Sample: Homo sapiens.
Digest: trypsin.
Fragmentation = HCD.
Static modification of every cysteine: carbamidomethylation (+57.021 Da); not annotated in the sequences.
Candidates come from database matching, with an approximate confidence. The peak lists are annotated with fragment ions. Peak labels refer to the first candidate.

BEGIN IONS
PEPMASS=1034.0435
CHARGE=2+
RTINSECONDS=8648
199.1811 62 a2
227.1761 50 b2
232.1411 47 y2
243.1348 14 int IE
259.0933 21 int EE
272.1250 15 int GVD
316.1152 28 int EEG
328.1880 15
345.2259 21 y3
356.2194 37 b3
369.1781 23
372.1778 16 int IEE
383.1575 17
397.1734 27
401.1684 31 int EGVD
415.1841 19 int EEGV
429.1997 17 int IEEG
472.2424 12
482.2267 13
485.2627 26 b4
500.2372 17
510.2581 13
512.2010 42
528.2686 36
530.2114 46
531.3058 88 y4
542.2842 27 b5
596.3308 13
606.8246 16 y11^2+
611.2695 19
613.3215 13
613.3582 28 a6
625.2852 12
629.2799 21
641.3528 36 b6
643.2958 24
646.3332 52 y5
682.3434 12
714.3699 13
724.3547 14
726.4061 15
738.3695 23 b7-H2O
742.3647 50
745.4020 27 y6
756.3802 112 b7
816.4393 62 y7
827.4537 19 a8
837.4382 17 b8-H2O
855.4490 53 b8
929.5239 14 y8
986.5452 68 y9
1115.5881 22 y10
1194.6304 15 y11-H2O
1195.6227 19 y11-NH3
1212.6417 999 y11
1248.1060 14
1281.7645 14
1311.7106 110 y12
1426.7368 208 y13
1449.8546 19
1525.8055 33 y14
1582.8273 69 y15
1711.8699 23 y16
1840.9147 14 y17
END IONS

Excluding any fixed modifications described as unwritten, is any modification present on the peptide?
No, there is none to report.

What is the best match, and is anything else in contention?
LIEEGVDVPEGLAVDWIGR [99%]

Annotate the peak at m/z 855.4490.
The ion observed at m/z 855.4490 is b8. It represents the first 8 residues (LIEEGVDV), charge 1+.